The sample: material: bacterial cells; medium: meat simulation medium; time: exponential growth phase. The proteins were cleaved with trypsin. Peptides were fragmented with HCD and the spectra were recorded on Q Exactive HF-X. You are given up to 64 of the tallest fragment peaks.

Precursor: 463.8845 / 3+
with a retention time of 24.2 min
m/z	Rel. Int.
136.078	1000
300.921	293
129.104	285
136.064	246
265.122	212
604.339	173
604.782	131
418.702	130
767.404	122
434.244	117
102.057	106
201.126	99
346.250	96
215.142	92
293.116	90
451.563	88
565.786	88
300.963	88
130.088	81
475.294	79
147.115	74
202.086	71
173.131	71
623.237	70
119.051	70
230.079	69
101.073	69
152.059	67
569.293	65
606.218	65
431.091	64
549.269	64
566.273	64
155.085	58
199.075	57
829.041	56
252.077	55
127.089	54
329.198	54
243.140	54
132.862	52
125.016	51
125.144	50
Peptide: YENDTYEEAKK [99%]
PTMs: none
Chemical formula: C60H88N14O24
Theoretical neutral mass: 1388.6096 Da
Cleavages seen: 6 of 10
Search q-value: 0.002
Order not fixed by the main ion series: Y1-E2, N3-T5, A9-K10
Fragment annotation: 147.12 -> y1, 346.25 -> y3, 475.29 -> y4, 604.34 -> y5, 767.40 -> y6, 549.27 -> y9++, 293.12 -> b2, 623.24 -> b5, 129.10 -> y1-H2O, 130.09 -> y1-NH3, 604.78 -> y10-H2O++, 606.22 -> b5-NH3, 265.12 -> a2, 202.09 -> int. ND-CO, 230.08 -> int. ND, 102.06 -> Imm-E, 136.08 -> Imm-Y